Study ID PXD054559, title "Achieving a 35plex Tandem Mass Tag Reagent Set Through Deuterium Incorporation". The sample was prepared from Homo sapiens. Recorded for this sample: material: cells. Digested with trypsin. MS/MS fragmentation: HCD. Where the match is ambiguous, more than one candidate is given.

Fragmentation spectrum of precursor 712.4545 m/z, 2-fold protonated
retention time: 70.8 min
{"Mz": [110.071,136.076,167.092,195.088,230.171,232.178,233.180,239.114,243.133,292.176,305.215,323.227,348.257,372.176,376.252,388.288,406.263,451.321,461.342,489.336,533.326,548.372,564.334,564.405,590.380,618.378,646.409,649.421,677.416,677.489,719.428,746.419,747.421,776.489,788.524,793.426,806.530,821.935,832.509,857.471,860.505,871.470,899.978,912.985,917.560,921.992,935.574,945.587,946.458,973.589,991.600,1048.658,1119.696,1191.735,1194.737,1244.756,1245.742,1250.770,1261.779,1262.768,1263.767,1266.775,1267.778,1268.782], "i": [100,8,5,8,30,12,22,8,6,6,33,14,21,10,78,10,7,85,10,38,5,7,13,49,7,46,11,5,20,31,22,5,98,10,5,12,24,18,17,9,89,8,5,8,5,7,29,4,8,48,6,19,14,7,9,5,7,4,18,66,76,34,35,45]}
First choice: (tmtpro)-AIEELLK(tmtpro)
Confidence in the match: about even
Other candidates: (tmtpro)-ALEELLK(tmtpro) (about even)
Neutral mass: 1422.894 Da
Assigned peaks (best match):
243.13 IE internal
305.22 tag ion
348.26 a1
372.18 IEE internal
376.25 b1
451.32 y1
461.34 a2
489.34 b2
564.41 y2
590.38 a3
618.38 b3
677.49 y3
719.43 a4
747.42 b4
788.52 y4-H2O
806.53 y4
832.51 a5
860.51 b5
917.56 y5-H2O
935.57 y5
973.59 b6
1048.66 y6